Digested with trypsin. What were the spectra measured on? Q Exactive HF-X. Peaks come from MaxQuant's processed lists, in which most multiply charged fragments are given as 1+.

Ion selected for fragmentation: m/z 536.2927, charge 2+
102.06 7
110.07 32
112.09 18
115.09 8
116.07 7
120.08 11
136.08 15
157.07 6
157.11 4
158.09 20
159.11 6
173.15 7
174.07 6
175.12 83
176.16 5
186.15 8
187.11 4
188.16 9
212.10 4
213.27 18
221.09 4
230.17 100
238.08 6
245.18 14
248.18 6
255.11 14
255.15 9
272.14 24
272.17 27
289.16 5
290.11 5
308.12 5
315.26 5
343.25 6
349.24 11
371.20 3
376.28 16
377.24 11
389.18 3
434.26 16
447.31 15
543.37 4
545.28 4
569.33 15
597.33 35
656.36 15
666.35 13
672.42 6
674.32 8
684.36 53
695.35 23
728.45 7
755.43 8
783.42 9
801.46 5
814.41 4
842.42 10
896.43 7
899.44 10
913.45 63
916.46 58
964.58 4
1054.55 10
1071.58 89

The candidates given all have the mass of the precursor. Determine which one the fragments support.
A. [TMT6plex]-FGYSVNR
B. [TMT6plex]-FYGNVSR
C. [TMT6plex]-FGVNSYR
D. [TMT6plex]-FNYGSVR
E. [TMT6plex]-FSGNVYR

Choose A, [TMT6plex]-FGYSVNR. b and y ion matches: 8 for A, 4 for B, 4 for C, 3 for D and 3 for E.

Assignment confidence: 98%
Explained peaks:
immonium R-NH3	112.09
immonium F	120.08
immonium Y	136.08
y1-H2O	157.11
y1-NH3	158.09
y1	175.12
cleaved tag	230.17
y2-NH3	272.14
y2	289.16
int(GYS-H2O)	290.11
int(GYS)	308.12
a1	349.24
y3-NH3	371.20
b1	377.24
b2	434.26
a3	569.33
b3	597.33
a4	656.36
b4-H2O	666.35
b4	684.36
y6	695.35
a5	755.43
b5	783.42
parent	1071.58